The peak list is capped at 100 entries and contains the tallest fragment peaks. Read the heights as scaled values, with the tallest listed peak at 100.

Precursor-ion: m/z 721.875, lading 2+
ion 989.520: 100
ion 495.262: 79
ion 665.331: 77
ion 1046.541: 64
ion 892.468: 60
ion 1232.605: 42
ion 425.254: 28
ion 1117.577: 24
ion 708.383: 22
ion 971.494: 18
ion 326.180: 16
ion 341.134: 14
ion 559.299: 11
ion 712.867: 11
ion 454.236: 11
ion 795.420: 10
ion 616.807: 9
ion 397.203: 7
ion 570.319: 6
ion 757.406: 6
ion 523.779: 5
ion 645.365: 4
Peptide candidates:
* LPDAGPPSPADHLR (0.99)
Modified residues: none
Formula: C63H99N19O20
Monoisotopic mass: 1441.7314 Da
Backbone bonds with an ion: 8 of 13
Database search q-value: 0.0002
Peak identities: 708.383 is y6, 795.420 is y7, 892.468 is y8, 989.520 is y9, 495.262 is y9^2, 1046.541 is y10, 523.779 is y10^2, 1117.577 is y11, 559.299 is y11^2, 1232.605 is y12, 616.807 is y12^2, 665.331 is y13^2, 397.203 is b4, 454.236 is b5, 971.494 is y9-H2O, 712.867 is prec-H2O^2

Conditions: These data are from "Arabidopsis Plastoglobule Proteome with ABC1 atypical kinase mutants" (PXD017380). Organism(s): Arabidopsis thaliana. Recorded for this sample: strain: Col-0; time: 2.5 weeks growth; medium: soil, 16 hour photoperiod. The digestion used trypsin. Spectrometer: Q Exactive.